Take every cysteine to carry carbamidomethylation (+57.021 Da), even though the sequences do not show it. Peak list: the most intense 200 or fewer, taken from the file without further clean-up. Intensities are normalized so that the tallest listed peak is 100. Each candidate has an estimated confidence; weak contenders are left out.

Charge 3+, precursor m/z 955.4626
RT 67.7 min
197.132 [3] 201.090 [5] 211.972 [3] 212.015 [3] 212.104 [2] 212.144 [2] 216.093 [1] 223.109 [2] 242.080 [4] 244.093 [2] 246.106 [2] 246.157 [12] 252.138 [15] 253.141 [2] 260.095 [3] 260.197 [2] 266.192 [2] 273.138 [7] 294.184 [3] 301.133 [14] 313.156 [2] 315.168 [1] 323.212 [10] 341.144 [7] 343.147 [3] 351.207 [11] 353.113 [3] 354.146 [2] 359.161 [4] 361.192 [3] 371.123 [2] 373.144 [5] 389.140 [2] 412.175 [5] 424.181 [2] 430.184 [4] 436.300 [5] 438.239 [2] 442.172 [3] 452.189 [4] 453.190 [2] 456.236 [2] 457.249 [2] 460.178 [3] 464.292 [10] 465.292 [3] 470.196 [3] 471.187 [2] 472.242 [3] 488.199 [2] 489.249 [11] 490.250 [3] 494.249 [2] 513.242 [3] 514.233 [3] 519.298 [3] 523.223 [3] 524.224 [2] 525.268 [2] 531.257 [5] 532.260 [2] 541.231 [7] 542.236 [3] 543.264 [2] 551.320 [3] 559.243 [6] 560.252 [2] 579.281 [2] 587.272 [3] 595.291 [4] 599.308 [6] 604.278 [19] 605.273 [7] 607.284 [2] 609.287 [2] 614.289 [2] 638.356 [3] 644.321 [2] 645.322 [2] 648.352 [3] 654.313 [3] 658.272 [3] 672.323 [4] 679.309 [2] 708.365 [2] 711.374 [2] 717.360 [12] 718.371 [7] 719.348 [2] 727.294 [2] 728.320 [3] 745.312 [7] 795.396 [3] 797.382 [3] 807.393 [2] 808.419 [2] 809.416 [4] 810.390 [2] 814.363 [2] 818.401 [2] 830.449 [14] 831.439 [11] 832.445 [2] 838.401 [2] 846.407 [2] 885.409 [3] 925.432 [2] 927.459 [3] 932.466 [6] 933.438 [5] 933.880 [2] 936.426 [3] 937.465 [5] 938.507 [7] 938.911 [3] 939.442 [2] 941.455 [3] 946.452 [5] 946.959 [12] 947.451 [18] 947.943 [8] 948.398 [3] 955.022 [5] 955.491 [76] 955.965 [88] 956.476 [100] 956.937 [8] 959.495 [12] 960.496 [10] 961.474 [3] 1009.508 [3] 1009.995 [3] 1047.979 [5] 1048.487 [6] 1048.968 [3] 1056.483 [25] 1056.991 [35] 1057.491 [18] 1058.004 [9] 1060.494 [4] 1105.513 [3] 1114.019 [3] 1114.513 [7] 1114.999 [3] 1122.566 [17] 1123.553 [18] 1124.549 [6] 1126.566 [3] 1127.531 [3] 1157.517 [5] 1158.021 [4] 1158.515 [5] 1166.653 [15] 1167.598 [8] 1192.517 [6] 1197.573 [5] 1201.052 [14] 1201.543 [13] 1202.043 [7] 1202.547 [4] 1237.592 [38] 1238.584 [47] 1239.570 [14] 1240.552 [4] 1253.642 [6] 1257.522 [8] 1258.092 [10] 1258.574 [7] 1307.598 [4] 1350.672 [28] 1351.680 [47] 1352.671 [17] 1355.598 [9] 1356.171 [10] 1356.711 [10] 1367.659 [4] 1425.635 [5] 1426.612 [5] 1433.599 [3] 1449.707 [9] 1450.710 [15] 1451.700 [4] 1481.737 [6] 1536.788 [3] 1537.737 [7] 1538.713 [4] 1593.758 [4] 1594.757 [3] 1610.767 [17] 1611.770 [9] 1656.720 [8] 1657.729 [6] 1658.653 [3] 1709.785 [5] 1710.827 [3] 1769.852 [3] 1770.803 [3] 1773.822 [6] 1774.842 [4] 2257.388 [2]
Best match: GPPVLSSDPNMLSNEEAGHHFEQMLK - secure
Modified residues: none | Calculated monoisotopic mass: 2863.3269 Da | Share of listed intensity explained: 19% | Bond coverage: 16 of 25 | Protein match: Nuclear pore complex protein Nup155 (NUP155, O75694) | Protein's organism: Homo sapiens | Cleavage: one end was not made by the enzyme
Labelled peaks:
y2: 260.197
y4: 519.298
y5: 648.352
y6: 795.396
y7: 932.466
y9: 1126.566
y10: 1197.573
y10++: 599.308
y14: 1656.720
y15: 1769.852
y15++: 885.409
y18++: 1056.483
y19++: 1114.019
y20++: 1157.517
y21++: 1201.052
b3: 252.138
b4: 351.207
b5: 464.292
b6: 551.320
b7: 638.356
b15: 1538.713
y12-H2O++: 719.348
y18-NH3++: 1047.979
y21-NH3++: 1192.517
b10-H2O: 946.452
b10-NH3: 947.451
b3 isotope: 253.141
b5 isotope: 465.292
y18-NH3++ isotope: 1048.487
y18++ isotope: 1056.991
y18++ 2nd isotope: 1057.491
y19++ isotope: 1114.513
y20++ isotope: 1158.021
y20++ 2nd isotope: 1158.515
y21++ isotope: 1201.543
y21++ 2nd isotope: 1202.043
y21++ 3rd isotope: 1202.547
y14 isotope: 1657.729

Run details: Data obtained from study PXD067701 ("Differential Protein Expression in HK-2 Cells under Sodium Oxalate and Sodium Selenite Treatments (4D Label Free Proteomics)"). The sample was taken from Homo sapiens. Recorded for this sample: strain: HK-2; material: cells. The enzyme used for digestion was trypsin. The spectra come from Q Exactive, and fragmentation was by HCD.